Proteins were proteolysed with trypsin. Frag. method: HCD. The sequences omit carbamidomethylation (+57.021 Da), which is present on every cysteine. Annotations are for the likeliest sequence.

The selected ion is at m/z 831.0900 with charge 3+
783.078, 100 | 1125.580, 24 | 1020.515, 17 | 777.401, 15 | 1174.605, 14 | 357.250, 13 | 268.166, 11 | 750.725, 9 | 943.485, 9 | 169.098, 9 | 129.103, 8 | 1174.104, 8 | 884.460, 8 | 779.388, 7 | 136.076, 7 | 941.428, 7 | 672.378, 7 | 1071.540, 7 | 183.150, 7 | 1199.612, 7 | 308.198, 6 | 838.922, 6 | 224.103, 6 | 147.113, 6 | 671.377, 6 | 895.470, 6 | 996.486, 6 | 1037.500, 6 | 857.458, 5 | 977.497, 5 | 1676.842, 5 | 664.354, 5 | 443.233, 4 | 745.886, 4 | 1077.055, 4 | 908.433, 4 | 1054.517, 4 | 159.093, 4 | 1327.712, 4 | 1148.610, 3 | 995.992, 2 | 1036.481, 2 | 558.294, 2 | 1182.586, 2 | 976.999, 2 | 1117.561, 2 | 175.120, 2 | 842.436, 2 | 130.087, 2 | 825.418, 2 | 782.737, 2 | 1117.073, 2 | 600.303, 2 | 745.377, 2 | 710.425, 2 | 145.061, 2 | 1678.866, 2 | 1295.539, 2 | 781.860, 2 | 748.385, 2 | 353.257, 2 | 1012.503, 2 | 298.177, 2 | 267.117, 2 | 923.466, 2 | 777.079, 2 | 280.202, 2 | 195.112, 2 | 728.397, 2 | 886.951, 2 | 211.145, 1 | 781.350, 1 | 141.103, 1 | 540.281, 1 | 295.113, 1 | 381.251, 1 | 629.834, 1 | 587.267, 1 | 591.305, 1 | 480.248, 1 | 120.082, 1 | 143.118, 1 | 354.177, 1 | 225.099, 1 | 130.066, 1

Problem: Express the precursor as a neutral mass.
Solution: Evaluating 3 × (m/z − 1.00728) gives 2490.248 Da.

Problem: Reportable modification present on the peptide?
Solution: None.

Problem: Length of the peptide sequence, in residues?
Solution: Length: 21 residues.

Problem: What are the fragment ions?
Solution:
ion	m/z
y1	147.113
y3	357.250
y6	728.397
y7	842.436
y8	943.485
y9	1071.540
y10	1199.612
y10^2+	600.303
y11	1327.712
y11^2+	664.354
y12^2+	745.886
y13	1676.842
y13^2+	838.922
y14^2+	895.470
y15^2+	976.999
y16^2+	1020.515
y17^2+	1077.055
y18^2+	1125.580
y18^3+	750.725
y19^2+	1174.104
y19^3+	783.078
b2	145.061
b14^2+	825.418
y1-H2O	129.103
y1-NH3	130.087
y9-NH3	1054.517
y10-NH3	1182.586
y10-H2O^2+	591.305
y14-NH3^2+	886.951
y18-NH3^2+	1117.073
b3-H2O	224.103
int. PIS	298.177
int. PPI	308.198
int. PPISY	558.294
int. PPISYI	671.377
immonium Y	136.076
immonium W	159.093
y15^2+ 13C	977.497
y19^2+ 13C	1174.605

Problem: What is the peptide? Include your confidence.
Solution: {"GSPPISYIWYKQQTNNQEPIK": "high, 99%"}